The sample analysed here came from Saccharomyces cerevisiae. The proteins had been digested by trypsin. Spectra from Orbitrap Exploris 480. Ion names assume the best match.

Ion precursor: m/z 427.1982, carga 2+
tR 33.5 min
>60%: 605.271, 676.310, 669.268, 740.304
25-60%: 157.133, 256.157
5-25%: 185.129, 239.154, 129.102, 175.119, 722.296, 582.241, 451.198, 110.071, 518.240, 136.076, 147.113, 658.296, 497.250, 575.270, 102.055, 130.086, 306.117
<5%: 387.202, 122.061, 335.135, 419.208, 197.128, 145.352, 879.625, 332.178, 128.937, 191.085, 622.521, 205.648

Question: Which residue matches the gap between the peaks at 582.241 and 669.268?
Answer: The residue mass of serine (S) is 87.032, which matches the gap of 87.027.

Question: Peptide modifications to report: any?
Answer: Yes, list oxidation on M5.

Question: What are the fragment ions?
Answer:
- y5-64, 605.27
- y6-64, 676.31
- y5, 669.27
- y6, 740.30
- a2, 157.13
- b2, 185.13
- y1, 175.12
- y6-18, 722.30
- y4, 582.24
- y3, 451.20
- y4-64, 518.24
- immonium E, 102.06
- y3-64, 387.20
- y5(2+), 335.14

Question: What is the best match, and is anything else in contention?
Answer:
1. IASMM[Oxidation]ER - 95%